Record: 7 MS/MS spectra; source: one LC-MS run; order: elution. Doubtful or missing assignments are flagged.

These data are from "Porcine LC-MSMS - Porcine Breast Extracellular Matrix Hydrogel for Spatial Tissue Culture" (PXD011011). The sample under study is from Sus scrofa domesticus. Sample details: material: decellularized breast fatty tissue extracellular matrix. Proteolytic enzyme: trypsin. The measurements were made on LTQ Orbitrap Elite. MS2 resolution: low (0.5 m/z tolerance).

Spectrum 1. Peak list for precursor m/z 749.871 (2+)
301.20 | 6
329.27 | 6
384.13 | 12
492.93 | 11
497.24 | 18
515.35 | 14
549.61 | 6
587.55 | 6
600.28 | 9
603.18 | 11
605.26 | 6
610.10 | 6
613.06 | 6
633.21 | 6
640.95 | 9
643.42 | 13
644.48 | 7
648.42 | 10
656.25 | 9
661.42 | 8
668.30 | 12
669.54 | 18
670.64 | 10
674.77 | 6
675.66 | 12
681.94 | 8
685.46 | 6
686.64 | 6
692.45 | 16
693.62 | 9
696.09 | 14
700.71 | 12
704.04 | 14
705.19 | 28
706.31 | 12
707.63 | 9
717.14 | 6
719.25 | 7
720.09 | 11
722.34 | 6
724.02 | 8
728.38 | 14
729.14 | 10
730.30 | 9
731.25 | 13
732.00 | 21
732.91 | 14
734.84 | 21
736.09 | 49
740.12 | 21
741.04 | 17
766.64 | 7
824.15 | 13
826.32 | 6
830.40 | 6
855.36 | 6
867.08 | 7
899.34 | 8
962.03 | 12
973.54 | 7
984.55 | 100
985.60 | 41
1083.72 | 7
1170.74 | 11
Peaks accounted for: y7 at 717.14, y10 at 984.55, y10²⁺ at 492.93, b6 at 515.35, b8 at 685.46, b6-H2O at 497.24, a4 at 301.20, a7 at 600.28, y12 or b13 at 1170.74, y10 M+1 at 985.60
Candidate: SAGISVP(ox)GPM(ox)GPSGPR (prob. 30%); else SAGISVP(ox)GPMGPSGP(ox)R (prob. 10%); else SAGISVP(ox)GPMGP(ox)SGPR (prob. 10%); else anything else (prob. 50%)
The doubt is over which residue is modified.

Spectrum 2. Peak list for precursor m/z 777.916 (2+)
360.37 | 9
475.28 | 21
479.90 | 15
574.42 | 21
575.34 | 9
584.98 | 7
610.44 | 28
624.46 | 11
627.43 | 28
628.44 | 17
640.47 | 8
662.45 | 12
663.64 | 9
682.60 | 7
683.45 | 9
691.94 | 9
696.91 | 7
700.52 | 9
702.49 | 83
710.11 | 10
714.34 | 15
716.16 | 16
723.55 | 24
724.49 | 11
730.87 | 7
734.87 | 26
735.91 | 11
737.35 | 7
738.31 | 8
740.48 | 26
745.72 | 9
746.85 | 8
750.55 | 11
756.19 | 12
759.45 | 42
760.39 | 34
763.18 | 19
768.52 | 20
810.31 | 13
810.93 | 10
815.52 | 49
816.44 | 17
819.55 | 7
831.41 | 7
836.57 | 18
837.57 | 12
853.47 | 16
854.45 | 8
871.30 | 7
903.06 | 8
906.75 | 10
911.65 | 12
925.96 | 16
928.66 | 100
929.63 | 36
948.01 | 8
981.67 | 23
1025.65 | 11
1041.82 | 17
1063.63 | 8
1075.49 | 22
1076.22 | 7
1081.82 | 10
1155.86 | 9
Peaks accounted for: y3 at 360.37, y4 at 475.28, y5 at 574.42, y6 at 702.49, y7 at 815.52, y8 at 928.66, y9 at 1041.82, y10 at 1155.86, b6 at 627.43, b7 at 740.48, b8 at 853.47, b9 at 981.67, y8-NH3 at 911.65, b6-NH3 at 610.44, b7-NH3 at 723.55, b8-NH3 at 836.57, b10-NH3 at 1063.63, y5 M+1 at 575.34, b7-NH3 M+1 at 724.49, y7 M+1 at 816.44, b8-NH3 M+1 at 837.57, b8 M+1 at 854.45, y8 M+1 at 929.63
Candidate: VDNANILIQVDNAR (prob. 99%)
Chemical formula: C65H111N21O23 | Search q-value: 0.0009

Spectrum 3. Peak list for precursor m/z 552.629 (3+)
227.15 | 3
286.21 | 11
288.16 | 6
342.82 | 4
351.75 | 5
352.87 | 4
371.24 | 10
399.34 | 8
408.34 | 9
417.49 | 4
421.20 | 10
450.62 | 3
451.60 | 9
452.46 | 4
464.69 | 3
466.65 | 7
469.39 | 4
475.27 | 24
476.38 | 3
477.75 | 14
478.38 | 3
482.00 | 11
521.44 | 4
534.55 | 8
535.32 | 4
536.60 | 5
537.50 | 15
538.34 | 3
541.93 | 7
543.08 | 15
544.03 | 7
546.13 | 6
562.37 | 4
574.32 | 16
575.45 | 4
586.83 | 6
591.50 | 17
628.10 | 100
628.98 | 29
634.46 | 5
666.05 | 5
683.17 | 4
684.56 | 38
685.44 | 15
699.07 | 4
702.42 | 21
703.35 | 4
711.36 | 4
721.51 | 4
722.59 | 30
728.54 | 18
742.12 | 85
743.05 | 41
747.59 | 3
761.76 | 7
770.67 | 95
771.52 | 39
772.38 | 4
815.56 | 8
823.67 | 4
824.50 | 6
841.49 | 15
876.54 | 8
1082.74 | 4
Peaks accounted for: y4 at 475.27, y5 at 574.32, y6 at 702.42, y6²⁺ at 351.75, y7 at 815.56, y7²⁺ at 408.34, y9²⁺ at 521.44, b8 at 841.49, b8²⁺ at 421.20, b9²⁺ at 477.75, b10 at 1082.74, b10²⁺ at 541.93, b11²⁺ at 591.50, y7-H2O²⁺ at 399.34, b7-NH3 at 711.36, b8-NH3 at 824.50, a3 at 288.16, y13²⁺ or b7 at 728.54, y4 M+1 at 476.38, y5 M+1 at 575.45, y6 M+1 at 703.35
Candidate: TVDNANILIQVDNAR (prob. 90%)
Chemical formula: C69H118N22O25 | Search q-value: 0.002

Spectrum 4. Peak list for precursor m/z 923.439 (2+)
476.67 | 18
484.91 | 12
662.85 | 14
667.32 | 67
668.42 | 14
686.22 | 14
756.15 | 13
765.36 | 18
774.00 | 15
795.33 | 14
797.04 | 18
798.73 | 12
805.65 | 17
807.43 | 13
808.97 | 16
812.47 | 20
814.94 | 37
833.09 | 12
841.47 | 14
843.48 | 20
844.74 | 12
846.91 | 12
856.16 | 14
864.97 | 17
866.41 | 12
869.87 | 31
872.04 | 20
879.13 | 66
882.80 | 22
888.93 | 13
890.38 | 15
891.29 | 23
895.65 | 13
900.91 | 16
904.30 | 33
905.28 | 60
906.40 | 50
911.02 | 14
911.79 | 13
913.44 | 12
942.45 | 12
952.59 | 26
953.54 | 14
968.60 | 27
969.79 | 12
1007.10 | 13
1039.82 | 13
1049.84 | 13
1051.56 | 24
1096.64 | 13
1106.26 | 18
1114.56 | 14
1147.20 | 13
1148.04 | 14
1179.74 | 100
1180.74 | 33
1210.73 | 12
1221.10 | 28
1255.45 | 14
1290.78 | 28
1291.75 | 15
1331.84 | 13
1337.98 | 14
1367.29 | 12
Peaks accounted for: no ion series assigned
Candidate: no confident match

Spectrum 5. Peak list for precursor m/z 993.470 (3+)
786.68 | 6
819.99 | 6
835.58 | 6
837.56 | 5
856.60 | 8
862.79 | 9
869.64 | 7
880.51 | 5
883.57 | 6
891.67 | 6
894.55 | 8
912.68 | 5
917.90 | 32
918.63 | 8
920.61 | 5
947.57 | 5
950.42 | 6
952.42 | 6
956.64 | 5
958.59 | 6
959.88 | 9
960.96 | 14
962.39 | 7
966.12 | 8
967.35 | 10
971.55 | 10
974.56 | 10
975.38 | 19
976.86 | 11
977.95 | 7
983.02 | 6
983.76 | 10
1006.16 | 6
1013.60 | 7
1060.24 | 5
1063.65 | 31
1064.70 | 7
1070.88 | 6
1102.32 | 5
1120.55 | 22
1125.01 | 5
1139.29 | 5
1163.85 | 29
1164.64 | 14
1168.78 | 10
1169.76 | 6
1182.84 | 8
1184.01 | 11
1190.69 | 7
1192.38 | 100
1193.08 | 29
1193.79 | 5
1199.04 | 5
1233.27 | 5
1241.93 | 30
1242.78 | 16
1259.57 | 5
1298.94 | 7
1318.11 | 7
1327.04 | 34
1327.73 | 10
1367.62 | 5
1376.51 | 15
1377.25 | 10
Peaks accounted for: y8 at 856.60, y19²⁺ at 1063.65, y21²⁺ at 1163.85, y22²⁺ at 1192.38, y25²⁺ at 1327.04, y26²⁺ at 1376.51, y26³⁺ at 917.90, b13-NH3 at 1327.73, y23²⁺ or b24²⁺ at 1241.93
Candidate: NIVGLVGSIDNDFC(cam)GTDMTIGTDSALHR (prob. 90%)
Chemical formula: C124H200N36O45S2 | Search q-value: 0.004

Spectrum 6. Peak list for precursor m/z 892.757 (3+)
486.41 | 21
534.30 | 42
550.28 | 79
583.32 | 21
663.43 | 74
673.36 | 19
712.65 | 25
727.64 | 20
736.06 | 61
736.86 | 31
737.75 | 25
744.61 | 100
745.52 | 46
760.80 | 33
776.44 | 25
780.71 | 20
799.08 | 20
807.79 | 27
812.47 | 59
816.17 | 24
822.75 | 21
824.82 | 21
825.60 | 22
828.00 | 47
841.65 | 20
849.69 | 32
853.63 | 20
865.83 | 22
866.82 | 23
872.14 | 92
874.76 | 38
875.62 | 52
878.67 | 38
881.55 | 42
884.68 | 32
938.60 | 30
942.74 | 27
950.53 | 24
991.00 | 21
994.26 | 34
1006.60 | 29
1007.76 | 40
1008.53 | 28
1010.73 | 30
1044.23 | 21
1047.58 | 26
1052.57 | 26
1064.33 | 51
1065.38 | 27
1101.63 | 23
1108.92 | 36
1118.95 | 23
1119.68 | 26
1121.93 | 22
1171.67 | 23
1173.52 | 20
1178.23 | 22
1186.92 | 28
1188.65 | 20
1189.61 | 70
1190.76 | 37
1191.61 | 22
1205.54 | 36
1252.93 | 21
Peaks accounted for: y4 at 550.28, y5 at 663.43, y6 at 776.44, y8 at 1006.60, y9 at 1119.68, y13²⁺ at 744.61, y20²⁺ at 1108.92, b7 at 673.36, b10 at 1047.58, b12 at 1189.61, b20²⁺ at 1007.76, b21²⁺ at 1064.33, b23²⁺ at 1178.23, y9-H2O or b11-NH3 at 1101.63, b12 M+1 at 1190.76
Candidate: STGDVNVEMNAAPGVDLTELLNNM(ox)R (prob. 90%)
Chemical formula: C109H182N32O42S2 | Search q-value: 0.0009

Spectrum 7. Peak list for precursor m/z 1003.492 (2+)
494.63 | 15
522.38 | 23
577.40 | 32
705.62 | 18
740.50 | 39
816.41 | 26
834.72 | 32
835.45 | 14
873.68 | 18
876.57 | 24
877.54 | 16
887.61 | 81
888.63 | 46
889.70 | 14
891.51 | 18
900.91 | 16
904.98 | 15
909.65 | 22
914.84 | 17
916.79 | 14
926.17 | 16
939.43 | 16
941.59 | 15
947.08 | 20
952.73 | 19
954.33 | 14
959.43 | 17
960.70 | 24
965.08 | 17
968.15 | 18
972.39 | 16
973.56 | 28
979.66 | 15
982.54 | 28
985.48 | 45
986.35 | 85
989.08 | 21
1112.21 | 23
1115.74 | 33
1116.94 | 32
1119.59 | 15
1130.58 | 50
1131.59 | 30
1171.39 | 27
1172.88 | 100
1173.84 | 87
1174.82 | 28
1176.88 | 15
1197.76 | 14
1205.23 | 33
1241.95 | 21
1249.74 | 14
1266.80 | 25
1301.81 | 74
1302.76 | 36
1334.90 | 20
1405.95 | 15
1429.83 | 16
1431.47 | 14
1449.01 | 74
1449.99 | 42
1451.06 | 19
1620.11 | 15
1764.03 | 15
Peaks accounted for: y5 at 577.40, y6 at 740.50, y7 at 887.61, y9 at 1115.74, y10 at 1172.88, y11 at 1301.81, y12 at 1449.01, y15 at 1764.03, y16²⁺ at 939.43, b6 at 705.62, b7 at 834.72, b8 at 891.51, b10 at 1119.59, b11 at 1266.80, b12 at 1429.83, b8-H2O or y15-H2O²⁺ at 873.68, y7 M+1 at 888.63, y10 M+1 at 1173.84, y11 M+1 at 1302.76, y12 M+1 at 1449.99
Candidate: EIDSLFEGIDFYTSITR (prob. 99%)
Chemical formula: C91H136N20O31 | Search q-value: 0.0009